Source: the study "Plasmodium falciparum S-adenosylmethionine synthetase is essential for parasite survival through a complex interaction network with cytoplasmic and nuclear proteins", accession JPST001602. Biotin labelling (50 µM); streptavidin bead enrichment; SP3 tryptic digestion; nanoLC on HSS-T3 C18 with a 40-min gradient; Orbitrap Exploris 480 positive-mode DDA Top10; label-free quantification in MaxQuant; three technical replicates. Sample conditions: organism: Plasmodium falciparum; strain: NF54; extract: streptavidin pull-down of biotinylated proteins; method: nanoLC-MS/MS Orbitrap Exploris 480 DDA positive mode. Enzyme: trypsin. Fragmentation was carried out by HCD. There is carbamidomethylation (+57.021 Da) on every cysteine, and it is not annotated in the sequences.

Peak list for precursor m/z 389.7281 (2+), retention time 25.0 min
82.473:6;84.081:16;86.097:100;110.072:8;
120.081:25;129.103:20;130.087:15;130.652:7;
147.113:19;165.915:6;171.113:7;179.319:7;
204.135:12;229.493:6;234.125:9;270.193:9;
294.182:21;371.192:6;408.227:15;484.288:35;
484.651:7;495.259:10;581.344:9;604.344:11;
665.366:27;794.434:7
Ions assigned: 147.113 y1; 294.182 y2; 408.227 y3; 495.259 y4; 665.366 y6; 171.113 b2; 129.103 y1-H2O; 130.087 y1-NH3; 84.081 imm(K-NH3); 86.097 imm(L/I); 120.081 imm(F)
Assignment: IGLSNFK (confident, 99%)
Formula: C36H59N9O10
Bonds covered: 6 of 6
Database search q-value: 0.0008
Neutral mass: 777.442 Da
Order not shown by the fragments: none